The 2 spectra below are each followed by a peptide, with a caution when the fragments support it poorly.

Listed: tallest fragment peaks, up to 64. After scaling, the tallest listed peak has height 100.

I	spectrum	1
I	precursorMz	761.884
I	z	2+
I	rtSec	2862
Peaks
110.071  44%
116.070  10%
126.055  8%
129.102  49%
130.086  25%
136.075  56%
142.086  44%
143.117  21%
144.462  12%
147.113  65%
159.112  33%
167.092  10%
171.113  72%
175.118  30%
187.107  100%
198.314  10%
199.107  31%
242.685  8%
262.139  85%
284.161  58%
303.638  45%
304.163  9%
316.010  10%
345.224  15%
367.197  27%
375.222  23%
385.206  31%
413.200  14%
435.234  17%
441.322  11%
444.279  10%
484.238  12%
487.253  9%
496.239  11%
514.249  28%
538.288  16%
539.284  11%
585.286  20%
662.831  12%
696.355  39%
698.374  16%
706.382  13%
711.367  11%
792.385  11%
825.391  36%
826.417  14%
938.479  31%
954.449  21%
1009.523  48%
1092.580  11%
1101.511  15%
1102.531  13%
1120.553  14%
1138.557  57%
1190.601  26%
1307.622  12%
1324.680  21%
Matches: {"TPK(cm)EAIEGTYIDK": "75%"}
Neutral mass: 1521.753 Da
Peak annotations: 129.102 y1-H2O, 130.086 y1-NH3, 136.075 Imm-Y, 147.113 y1, 171.113 a2, 199.107 b2, 262.139 y2, 284.161 int. PK(cm), 367.197 b3-H2O, 375.222 y3, 385.206 b3, 413.200 y7²⁺, 484.238 b9-H2O²⁺, 496.239 b4-H2O, 514.249 b4, 538.288 y4, 585.286 b5, 662.831 y11²⁺, 696.355 y6, 698.374 b6, 711.367 y12²⁺, 825.391 y7, 938.479 y8, 1009.523 y9, 1120.553 y10-H2O, 1138.557 y10, 1307.622 y11-NH3, 1324.680 y11

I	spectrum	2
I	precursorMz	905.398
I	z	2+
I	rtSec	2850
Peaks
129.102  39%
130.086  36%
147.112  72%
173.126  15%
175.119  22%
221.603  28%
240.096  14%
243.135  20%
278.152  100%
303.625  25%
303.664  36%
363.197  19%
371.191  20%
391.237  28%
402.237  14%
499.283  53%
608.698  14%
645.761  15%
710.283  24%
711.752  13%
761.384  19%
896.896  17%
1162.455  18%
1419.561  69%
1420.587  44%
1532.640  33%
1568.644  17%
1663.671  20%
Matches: {"GAIEN(deam)C(cam)C(cam)RAEQEIMK": "80%"}
Neutral mass: 1808.781 Da
Peak annotations: 129.102 y1-H2O, 130.086 y1-NH3, 147.112 y1, 243.135 int. IE, 278.152 y2, 371.191 b4, 391.237 y3, 645.761 b11²⁺, 710.283 b12²⁺, 1162.455 b10, 1419.561 b12, 1532.640 b13, 1568.644 y12, 1663.671 b14

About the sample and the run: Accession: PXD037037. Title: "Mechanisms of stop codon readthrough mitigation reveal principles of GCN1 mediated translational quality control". The study covers Caenorhabditis elegans and Homo sapiens. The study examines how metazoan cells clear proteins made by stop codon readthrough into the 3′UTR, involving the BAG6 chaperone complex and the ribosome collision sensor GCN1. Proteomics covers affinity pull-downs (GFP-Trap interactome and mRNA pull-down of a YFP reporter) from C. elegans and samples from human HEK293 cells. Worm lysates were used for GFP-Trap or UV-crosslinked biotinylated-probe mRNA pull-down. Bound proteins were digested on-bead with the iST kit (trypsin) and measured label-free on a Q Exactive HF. Protease for the digest: trypsin. Spectra were acquired by HCD fragmentation; the instrument was Q Exactive HF.